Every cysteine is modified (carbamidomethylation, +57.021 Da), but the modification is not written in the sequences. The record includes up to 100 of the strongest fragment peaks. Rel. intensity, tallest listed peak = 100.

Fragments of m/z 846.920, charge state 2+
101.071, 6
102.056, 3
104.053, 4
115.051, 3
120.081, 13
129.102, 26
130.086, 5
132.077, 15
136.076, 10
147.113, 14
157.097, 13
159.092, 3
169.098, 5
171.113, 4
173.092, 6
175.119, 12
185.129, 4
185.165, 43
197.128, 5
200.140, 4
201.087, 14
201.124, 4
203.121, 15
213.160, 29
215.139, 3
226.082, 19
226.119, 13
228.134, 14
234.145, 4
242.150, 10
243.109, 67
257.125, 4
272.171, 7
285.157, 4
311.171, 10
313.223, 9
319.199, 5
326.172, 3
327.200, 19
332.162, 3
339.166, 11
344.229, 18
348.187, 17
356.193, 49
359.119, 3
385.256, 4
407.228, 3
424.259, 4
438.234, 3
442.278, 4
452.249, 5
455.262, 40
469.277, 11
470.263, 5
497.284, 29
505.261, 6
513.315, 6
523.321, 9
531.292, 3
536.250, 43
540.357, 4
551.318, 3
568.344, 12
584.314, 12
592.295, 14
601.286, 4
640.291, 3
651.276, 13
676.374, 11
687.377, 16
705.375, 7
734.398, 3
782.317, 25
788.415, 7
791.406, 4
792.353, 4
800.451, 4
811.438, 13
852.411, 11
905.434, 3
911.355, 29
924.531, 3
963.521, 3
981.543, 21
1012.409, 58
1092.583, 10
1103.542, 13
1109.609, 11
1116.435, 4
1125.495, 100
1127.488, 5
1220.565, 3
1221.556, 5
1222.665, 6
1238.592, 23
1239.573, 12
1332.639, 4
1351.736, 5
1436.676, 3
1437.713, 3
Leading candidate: VINQILTEMDGMNSK - confident, 99%
Elemental formula: C70H121N19O25S2 | Theoretical neutral mass: 1691.8222 Da | Protein match: Valosin-containing protein homolog (Tb10.70.1190, Q38B27) | Precursor neutral mass: 1691.825 Da | Order taken from the database: V1-I2, G11-M12
Matched peaks: y_10 (1125.495); NQ internal (243.109); y_9 (1012.409); INQ internal (356.193); a_2 (185.165); y_5 (536.250); b_4 (455.262); y_8 (911.355); b_2 (213.160); y_1-H2O (129.102); y_7 (782.317); b_3 (327.200); y_3 (348.187); IN internal (228.134); y_1 (147.113); y_6 (651.276); b_5 (568.344); INQI internal (469.277); QI internal (242.150); immonium Q (101.071); y_1-NH3 (130.086); LT-H2O internal (197.128); y_11-NH3 (1221.556); y_2 (234.145); immonium M (104.053); IN-CO internal (200.140); LT internal (215.139); immonium E (102.056); b_5-NH3 (551.318); b_4-NH3 (438.234); y_11-H2O (1220.565)

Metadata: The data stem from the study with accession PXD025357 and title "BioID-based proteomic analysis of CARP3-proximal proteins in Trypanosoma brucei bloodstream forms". The sample originates from Trypanosoma brucei. Sample conditions: material: cells; time: bloodstream form. Digestion of the proteins employed trypsin. Data acquired on Q Exactive. Fragment peaks have been charge-reduced to 1+ wherever their charge could be determined.